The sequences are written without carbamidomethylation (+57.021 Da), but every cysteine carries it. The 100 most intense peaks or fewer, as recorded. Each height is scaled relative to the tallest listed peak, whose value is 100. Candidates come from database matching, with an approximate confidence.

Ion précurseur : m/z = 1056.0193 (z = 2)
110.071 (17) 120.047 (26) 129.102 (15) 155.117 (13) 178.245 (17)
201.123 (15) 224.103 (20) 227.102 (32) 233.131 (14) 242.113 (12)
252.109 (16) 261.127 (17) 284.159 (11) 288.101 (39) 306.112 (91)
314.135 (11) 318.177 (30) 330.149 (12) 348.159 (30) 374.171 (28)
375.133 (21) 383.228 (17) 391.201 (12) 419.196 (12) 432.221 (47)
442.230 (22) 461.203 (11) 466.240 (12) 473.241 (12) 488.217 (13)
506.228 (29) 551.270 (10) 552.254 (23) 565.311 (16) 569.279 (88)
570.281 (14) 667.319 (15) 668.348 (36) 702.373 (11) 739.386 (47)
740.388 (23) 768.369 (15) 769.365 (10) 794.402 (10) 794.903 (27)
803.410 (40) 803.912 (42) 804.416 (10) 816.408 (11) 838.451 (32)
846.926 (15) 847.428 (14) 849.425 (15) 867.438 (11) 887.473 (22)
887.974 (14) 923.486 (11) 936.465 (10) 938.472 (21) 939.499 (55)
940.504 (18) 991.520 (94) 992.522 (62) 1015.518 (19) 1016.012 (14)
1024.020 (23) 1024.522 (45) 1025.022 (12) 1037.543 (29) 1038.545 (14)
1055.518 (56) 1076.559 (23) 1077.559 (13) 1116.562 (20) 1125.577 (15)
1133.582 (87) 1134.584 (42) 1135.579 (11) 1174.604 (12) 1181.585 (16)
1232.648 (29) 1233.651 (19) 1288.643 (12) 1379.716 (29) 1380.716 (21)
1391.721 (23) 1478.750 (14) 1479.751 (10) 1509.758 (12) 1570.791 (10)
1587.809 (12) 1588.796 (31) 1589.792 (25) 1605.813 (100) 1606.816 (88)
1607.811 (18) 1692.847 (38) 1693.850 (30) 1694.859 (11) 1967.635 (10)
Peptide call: ASM[Oxidation]ISPEFVGHTVAVHNGNK 0.99
PTMs: oxidation on M3
Calculated mass: 2110.0266 Da
Matched intensity: 71%
Cleavages seen: 14 of 19
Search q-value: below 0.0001
Species: Prevotella intermedia
Order not shown by the fragments: A1-M3, P6-E7, G18-K20
Fragment matches:
| m/z | ion |
|---|---|
| 318.177 | y(3) |
| 432.221 | y(4) |
| 569.279 | y(5) |
| 668.348 | y(6) |
| 739.386 | y(7) |
| 838.451 | y(8) |
| 939.499 | y(9) |
| 1076.559 | y(10) |
| 1133.582 | y(11) |
| 1232.648 | y(12) |
| 1379.716 | y(13) |
| 1605.813 | y(15) |
| 803.410 | y(15)^2 |
| 1692.847 | y(16) |
| 846.926 | y(16)^2 |
| 306.112 | b(3) |
| 419.196 | b(4) |
| 506.228 | b(5) |
| 129.102 | y(1)-18 |
| 552.254 | y(5)-17 |
| 1116.562 | y(11)-17 |
| 1587.809 | y(15)-18 |
| 1588.796 | y(15)-17 |
| 794.402 | y(15)-18^2 |
| 794.903 | y(15)-17^2 |
| 242.113 | b(3)-64 |
| 288.101 | b(3)-18 |
| 442.230 | b(5)-64 |
| 488.217 | b(5)-18 |
| 391.201 | a(4) |
| 1024.020 | precursor-64^2 |
| 201.123 | int(IS) |
| 227.102 | int(PE) |
| 233.131 | int(M[Oxidation]I-28) |
| 252.109 | int(HN) |
| 261.127 | int(M[Oxidation]I) |
| 314.135 | int(SPE) |
| 330.149 | int(SM[Oxidation]I-18) |
| 348.159 | int(SM[Oxidation]I) |
| 374.171 | int(PEF) |
| 461.203 | int(SPEF) |
| 473.241 | int(PEFV) |
| 667.319 | int(PEFVGH) |
| 110.071 | imm H |
| 570.281 | y(5) 13C |
| 740.388 | y(7) 13C |
| 803.912 | y(15)^2 13C |
| 804.416 | y(15)^2 13C2 |
| 847.428 | y(16)^2 13C |
| 940.504 | y(9) 13C |
| 1024.522 | precursor-64^2 13C |
| 1025.022 | precursor-64^2 13C2 |
| 1077.559 | y(10) 13C |
| 1134.584 | y(11) 13C |
| 1135.579 | y(11) 13C2 |
| 1233.651 | y(12) 13C |
| 1380.716 | y(13) 13C |
| 1589.792 | y(15)-17 13C |
| 1606.816 | y(15) 13C |
| 1607.811 | y(15) 13C2 |
| 1693.850 | y(16) 13C |
| 1694.859 | y(16) 13C2 |

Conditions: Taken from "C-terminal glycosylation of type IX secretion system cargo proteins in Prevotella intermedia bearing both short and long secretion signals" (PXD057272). The sample comes from Prevotella intermedia ATCC 25611 = DSM 20706. The peptides result from digestion with trypsin. The data come from Orbitrap Fusion Lumos.